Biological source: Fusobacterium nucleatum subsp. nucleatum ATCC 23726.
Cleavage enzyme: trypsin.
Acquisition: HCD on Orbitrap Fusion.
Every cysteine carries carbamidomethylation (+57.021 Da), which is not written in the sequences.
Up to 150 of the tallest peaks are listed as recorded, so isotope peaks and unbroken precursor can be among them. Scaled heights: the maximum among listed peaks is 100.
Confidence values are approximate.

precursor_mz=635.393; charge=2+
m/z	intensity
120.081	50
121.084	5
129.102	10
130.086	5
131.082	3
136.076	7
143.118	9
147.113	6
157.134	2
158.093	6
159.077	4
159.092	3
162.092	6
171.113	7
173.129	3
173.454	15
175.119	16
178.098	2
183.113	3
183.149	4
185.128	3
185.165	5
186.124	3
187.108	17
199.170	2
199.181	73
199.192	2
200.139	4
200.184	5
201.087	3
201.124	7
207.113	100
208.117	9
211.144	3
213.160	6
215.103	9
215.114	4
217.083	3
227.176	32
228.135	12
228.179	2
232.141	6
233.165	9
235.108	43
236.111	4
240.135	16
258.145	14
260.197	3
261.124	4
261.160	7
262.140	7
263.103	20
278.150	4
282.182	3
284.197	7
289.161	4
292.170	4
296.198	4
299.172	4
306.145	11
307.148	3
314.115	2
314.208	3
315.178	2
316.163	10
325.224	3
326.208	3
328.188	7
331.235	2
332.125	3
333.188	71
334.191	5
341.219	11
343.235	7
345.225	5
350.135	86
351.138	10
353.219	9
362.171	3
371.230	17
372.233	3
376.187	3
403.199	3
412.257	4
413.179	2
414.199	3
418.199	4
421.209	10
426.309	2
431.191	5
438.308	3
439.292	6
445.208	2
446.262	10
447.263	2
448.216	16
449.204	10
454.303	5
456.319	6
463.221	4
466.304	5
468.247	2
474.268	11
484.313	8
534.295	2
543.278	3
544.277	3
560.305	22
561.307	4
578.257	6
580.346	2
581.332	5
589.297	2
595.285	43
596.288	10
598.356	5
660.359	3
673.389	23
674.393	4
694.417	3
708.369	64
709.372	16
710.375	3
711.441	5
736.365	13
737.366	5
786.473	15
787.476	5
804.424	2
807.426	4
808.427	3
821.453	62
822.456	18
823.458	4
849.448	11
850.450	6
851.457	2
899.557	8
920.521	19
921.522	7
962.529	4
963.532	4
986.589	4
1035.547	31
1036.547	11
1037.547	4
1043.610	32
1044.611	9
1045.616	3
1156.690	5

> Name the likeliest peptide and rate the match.
- ILGSLLINIADK - 99%

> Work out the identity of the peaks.
147.113 -> y1, 262.140 -> y2, 446.262 -> y4, 560.305 -> y5, 673.389 -> y6, 786.473 -> y7, 899.557 -> y8, 986.589 -> y9, 1043.610 -> y10, 1156.690 -> y11, 227.176 -> b2, 284.197 -> b3, 371.230 -> b4, 484.313 -> b5, 129.102 -> y1-H2O, 130.086 -> y1-NH3, 543.278 -> y5-NH3, 353.219 -> b4-H2O, 466.304 -> b5-H2O, 199.181 -> a2, 343.235 -> a4, 456.319 -> a5, 240.135 -> LGS-H2O internal, 258.145 -> LGS internal, 296.198 -> SLL-H2O internal, 299.172 -> NIA internal, 314.208 -> SLL internal, 341.219 -> LIN internal, 412.257 -> INIA internal, 414.199 -> NIAD internal, 454.303 -> LLIN internal, 200.184 -> a2 iso1, 228.179 -> b2 iso1, 372.233 -> b4 iso1, 447.263 -> y4 iso1, 561.307 -> y5 iso1, 674.393 -> y6 iso1, 787.476 -> y7 iso1, 1044.611 -> y10 iso1, 1045.616 -> y10 iso2
Probably co-isolated: SFDVLLFDTGR [z=2] - 175.119 -> y1, 232.141 -> y2, 235.108 -> b2, 333.188 -> y3, 350.135 -> b3, 448.216 -> y4, 449.204 -> b4, 595.285 -> y5, 708.369 -> y6, 821.453 -> y7, 920.521 -> y8, 1035.547 -> y9